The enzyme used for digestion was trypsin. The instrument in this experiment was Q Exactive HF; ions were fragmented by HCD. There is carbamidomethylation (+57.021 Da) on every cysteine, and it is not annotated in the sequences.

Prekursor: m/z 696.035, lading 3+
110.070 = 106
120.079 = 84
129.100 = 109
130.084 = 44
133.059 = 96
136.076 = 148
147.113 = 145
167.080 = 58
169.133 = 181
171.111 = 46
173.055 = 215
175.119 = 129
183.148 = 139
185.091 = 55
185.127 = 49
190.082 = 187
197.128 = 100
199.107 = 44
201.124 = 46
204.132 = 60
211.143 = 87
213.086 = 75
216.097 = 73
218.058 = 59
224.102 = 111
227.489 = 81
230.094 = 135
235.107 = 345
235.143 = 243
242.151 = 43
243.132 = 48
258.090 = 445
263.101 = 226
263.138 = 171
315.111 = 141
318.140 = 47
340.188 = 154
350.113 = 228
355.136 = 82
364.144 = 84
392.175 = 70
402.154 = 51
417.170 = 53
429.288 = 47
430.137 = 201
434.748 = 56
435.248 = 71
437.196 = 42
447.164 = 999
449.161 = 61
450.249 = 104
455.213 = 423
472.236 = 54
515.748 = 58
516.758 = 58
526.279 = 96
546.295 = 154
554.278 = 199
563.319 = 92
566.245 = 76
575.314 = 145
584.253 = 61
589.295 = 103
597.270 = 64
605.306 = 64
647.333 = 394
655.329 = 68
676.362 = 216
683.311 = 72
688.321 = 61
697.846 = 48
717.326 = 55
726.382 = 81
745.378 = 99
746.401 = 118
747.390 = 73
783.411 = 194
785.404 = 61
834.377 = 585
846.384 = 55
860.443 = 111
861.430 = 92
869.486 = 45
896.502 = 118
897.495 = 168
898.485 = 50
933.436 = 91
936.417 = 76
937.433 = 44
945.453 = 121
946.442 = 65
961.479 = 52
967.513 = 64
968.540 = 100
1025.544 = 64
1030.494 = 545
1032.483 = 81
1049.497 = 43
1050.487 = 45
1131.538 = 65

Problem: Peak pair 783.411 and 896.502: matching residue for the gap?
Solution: For a gap of 113.091, the match is leucine or isoleucine (L/I), with residue mass 113.084.

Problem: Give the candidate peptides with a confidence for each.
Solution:
* AGIAHLYGIAGTTNVTGDQVK [almost certain, 99%]

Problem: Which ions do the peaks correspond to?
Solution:
110.070  Imm-H
129.100  y1-H2O
130.084  y1-NH3
136.076  Imm-Y
147.113  y1
242.151  b3
450.249  b5
472.236  y4-NH3
546.295  y5
563.319  b6
647.333  y6
726.382  b7
746.401  y7
783.411  b8
860.443  y8
896.502  b9
961.479  y9

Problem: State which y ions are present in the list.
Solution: y1, y5, y6, y7, y8 and y9.

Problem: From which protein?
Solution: Fructose-1,6-bisphosphatase 1 (FBP1, Q3SZB7), residues 52 to 72 (shared; other genes: 1).

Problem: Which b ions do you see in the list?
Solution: b3, b5, b6, b7, b8 and b9.